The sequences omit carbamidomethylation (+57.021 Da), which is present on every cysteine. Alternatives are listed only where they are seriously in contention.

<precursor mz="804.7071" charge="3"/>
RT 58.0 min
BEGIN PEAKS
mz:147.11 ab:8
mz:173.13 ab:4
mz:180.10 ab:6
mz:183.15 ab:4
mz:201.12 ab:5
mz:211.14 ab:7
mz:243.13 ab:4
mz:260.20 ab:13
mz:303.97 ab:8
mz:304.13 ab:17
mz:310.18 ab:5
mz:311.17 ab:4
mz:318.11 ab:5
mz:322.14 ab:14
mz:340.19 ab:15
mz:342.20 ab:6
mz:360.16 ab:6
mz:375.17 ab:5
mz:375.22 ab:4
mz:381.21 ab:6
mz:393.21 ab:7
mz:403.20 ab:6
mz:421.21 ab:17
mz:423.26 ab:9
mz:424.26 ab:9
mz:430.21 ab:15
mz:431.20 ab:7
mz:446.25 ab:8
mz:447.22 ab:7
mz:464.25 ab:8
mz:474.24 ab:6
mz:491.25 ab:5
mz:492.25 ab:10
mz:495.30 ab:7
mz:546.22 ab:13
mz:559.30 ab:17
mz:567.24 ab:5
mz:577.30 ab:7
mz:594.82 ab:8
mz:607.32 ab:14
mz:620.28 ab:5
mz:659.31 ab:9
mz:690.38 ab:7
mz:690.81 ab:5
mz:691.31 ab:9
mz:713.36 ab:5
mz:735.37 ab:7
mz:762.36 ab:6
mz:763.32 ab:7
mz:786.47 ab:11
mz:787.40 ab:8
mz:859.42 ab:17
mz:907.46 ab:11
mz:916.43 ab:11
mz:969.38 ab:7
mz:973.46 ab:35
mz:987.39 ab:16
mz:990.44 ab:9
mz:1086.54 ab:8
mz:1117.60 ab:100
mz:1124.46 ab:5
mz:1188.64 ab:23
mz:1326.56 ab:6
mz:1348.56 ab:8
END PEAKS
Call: ETGPEAADSEPLELGGPAAESEQK (prob. 90%)
Mods: none
Calculated monoisotopic mass: 2411.0976 Da
Error: +0.8 ppm
Share of listed intensity explained: 27%
Bonds covered: 9 of 23
Protein's organism: Bos taurus
Measured neutral mass: 2411.099 Da
Residues the ladder does not order: E1-E10, P11-E13, S21-Q23
Annotation: y1 (147.11) | y4 (491.25) | y5 (620.28) | y7 (762.36) | y8 (859.42) | y8²⁺ (430.21) | y9 (916.43) | y10 (973.46) | y11 (1086.54) | y14²⁺ (713.36) | b10 (987.39) | b13 (1326.56) | y8-H2O²⁺ (421.21) | b6-H2O (567.24) | b10-H2O (969.38) | int. EPL (340.19)

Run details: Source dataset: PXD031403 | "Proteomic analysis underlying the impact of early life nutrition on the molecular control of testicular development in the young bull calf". The biological material was derived from Bos taurus. Experimental condition: material: testes parenchyma. Proteolysis was carried out with trypsin. MS/MS on Q Exactive, fragmentation by HCD.